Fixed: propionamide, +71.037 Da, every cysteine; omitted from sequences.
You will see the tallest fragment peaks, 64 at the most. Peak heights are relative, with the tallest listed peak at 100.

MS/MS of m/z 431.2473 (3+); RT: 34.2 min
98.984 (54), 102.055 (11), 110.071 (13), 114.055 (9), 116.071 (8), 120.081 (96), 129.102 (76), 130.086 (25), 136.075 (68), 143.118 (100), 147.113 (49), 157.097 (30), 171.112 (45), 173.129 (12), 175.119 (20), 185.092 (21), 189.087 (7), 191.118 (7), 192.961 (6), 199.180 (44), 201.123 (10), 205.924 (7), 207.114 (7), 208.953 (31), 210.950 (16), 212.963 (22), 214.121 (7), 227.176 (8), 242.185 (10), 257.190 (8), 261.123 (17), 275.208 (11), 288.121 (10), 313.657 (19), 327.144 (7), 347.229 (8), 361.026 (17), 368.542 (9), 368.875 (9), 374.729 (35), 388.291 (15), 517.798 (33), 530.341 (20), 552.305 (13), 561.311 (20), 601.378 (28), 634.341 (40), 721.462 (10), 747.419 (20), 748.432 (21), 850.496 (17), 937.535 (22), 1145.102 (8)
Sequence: GLSPSEAYVLKK (near certain, 99%)
PTMs: none
Monoisotopic mass: 1290.7184 Da
Share of listed intensity explained: 43%
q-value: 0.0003
Organism: Bos taurus
Fragment assignments:
98.984 54 ?
102.055 11 immonium E
110.071 13 ?
114.055 9 ?
116.071 8 ?
120.081 96 ?
129.102 76 y1-18
130.086 25 y1-17
136.075 68 immonium Y
143.118 100 a2
147.113 49 y1
157.097 30 ?
171.112 45 b2
173.129 12 ?
175.119 20 ?
185.092 21 ?
189.087 7 ?
191.118 7 ?
192.961 6 ?
199.180 44 ?
201.123 10 ?
205.924 7 ?
207.114 7 ?
208.953 31 ?
210.950 16 ?
212.963 22 ?
214.121 7 ?
227.176 8 ?
242.185 10 ?
257.190 8 ?
261.123 17 ?
275.208 11 y2
288.121 10 internal SEA
313.657 19 ?
327.144 7 ?
347.229 8 ?
361.026 17 ?
368.542 9 ?
368.875 9 ?
374.729 35 ?
388.291 15 y3
517.798 33 y9^2
530.341 20 ?
552.305 13 y10-18^2
561.311 20 y10^2
601.378 28 ?
634.341 40 ?
721.462 10 y6
747.419 20 ?
748.432 21 ?
850.496 17 y7
937.535 22 y8
1145.102 8 ?

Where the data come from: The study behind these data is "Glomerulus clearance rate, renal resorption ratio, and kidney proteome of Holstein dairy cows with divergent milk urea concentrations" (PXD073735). Organism of origin: Bos taurus. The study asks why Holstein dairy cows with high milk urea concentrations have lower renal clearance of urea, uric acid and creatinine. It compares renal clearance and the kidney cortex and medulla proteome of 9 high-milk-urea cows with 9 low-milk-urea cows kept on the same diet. The sample: strain: German Holstein; material: kidney cortex and medulla; medium: total mixed ration, 15% crude protein. Peptides were generated by digestion with trypsin. Spectrometer: Q Exactive HF.